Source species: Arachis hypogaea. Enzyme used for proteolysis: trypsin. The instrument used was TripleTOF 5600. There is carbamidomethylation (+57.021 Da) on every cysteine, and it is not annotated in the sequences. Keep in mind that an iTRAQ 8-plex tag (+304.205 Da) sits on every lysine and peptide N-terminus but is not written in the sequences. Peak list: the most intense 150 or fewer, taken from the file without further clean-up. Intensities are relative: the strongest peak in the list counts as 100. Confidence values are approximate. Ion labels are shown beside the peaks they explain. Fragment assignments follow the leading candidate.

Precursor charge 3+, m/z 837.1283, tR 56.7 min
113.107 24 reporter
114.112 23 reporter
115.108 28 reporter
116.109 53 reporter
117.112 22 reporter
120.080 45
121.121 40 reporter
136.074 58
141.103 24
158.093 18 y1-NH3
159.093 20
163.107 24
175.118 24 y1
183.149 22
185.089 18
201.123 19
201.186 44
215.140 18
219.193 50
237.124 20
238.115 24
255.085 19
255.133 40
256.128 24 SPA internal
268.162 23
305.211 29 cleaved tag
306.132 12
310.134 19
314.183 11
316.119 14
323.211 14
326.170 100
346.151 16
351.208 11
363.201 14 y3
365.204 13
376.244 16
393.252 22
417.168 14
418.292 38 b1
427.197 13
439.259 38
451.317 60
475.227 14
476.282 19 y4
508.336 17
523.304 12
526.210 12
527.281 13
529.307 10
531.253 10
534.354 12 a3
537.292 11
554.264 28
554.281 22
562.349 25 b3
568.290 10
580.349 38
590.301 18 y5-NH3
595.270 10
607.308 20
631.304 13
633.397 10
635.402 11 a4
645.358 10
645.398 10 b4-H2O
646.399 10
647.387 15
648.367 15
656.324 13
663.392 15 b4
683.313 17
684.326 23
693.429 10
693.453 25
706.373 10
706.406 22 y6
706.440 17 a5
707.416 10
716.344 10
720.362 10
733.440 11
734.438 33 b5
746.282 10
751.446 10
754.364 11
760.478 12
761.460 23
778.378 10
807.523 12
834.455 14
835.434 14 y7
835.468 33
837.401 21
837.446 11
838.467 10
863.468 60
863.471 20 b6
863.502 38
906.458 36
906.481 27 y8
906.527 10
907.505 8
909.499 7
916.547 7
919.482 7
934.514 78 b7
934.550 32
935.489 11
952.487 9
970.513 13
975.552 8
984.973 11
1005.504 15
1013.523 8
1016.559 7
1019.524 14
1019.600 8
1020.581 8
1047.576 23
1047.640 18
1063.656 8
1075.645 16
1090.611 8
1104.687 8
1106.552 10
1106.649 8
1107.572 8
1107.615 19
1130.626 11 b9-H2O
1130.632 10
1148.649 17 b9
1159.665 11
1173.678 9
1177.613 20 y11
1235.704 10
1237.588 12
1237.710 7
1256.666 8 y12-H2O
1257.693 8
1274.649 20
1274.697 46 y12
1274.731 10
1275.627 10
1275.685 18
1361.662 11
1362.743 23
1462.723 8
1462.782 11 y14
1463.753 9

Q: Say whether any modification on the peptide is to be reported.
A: None to report.

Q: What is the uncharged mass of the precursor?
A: 2508.363 Da; that is (m/z − 1.00728) times 3.

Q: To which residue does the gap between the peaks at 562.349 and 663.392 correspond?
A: The spacing of 101.043 matches threonine (T), whose residue mass is 101.048.

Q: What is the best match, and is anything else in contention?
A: LGSTAEALTSPASLAEVMLSTR
Reliability: highly likely

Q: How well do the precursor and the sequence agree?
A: Compared with the calculated m/z (837.1210), the error amounts to +8.7 ppm.